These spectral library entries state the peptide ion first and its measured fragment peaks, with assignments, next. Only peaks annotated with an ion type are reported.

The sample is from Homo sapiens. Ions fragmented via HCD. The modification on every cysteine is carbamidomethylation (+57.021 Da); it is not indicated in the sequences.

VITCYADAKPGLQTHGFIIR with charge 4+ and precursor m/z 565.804
<peaks>
175.119(8) "y(1)"
185.165(98) "a(2)"
200.139(8) "internal AK"
213.159(36) "b(2)"
234.091(16) "internal TC-CO"
242.150(6) "internal LQ"
262.085(52) "internal TC"
288.204(4) "y(2)"
350.135(15) "internal YAD"
371.721(10) "y(6)^2+"
421.170(6) "internal YADA"
425.150(8) "internal TCY"
477.765(4) "y(8)-NH3^2+"
548.348(5) "y(4)"
571.328(8) "y(10)^2+"
596.320(16) "y(16)^3+"
605.379(26) "y(5)"
610.840(6) "y(11)-H2O^2+"
619.852(93) "y(11)^2+"
649.668(19) "y(17)^3+"
650.003(26) "y(17)^3+ isotope"
683.351(6) "y(18)^3+"
683.902(14) "y(12)^2+"
684.399(23) "y(12)^2+ isotope"
719.417(26) "y(13)^2+"
776.931(27) "y(14)^2+"
812.445(40) "y(15)^2+"
843.484(22) "y(7)"
893.983(43) "y(16)^2+"
1238.698(100) "y(11)"
</peaks>
Probability correct: 0.99